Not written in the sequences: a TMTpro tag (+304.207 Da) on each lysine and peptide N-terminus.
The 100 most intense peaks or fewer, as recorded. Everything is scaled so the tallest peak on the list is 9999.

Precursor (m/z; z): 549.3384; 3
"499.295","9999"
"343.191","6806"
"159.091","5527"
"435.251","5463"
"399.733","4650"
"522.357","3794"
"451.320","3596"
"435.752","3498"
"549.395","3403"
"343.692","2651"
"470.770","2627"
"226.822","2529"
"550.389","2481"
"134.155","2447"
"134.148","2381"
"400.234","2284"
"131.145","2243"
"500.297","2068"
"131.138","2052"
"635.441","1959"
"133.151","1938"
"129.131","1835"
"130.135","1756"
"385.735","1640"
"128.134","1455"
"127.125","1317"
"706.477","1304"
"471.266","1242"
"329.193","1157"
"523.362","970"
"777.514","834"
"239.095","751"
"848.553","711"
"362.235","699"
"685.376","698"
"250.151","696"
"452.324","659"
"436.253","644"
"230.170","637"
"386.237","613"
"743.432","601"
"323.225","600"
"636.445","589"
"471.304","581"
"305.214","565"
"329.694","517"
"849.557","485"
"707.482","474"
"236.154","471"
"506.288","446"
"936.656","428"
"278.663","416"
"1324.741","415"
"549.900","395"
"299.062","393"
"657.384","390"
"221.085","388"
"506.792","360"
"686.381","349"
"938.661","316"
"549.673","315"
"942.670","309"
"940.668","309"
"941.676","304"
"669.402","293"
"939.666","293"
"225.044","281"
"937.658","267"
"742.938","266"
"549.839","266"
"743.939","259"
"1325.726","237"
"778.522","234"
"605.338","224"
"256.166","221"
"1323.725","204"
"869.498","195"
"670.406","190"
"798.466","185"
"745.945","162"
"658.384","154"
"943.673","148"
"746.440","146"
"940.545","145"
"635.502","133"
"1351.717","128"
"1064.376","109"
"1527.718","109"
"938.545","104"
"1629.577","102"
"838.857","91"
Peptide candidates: {"GHWLAAALAK": "99%"}
Modifications: only the fixed ones; Calculated mass: 1644.9961 Da; From protein: Uncharacterized protein (Bd1948, Q6MLQ9); Protein positions: 16-25; Protein's organism: Bdellovibrio bacteriovorus; Observed mass: 1644.993 Da; Order not fixed by the main ion series: none
Identified fragments: 451.320 y1, 522.357 y2, 635.441 y3, 706.477 y4, 777.514 y5, 848.553 y6, 362.235 b1, 499.295 b2, 250.151 b2^2, 685.376 b3, 343.191 b3^2, 399.733 b4^2, 869.498 b5, 435.251 b5^2, 470.770 b6^2, 506.288 b7^2, 471.304 a2, 657.384 a3, 256.166 LAA internal, 159.091 imm W, 305.214 cleaved tag, 127.125 reporter ion, 128.134 reporter ion, 129.131 reporter ion, 130.135 reporter ion, 131.138 reporter ion, 131.145 reporter ion, 133.151 reporter ion, 134.148 reporter ion, 134.155 reporter ion, 343.692 b3^2+i, 400.234 b4^2+i, 435.752 b5^2+i, 436.253 b5^2+2i, 452.324 y1+i, 500.297 b2+i, 506.792 b7^2+i, 523.362 y2+i, 636.445 y3+i, 658.384 a3+i, 686.381 b3+i, 707.482 y4+i, 778.522 y5+i, 849.557 y6+i

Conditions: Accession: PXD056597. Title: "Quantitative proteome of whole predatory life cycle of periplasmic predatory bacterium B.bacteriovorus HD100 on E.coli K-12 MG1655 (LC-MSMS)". Material from Bdellovibrio bacteriovorus HD100 was analysed. Sample conditions: strain: HD100 and K-12 MG1655; material: cell pellet; genotype: wild type; medium: Ca/HEPES buffer. Digestion protease: trypsin. Acquisition was done on Orbitrap Fusion Lumos.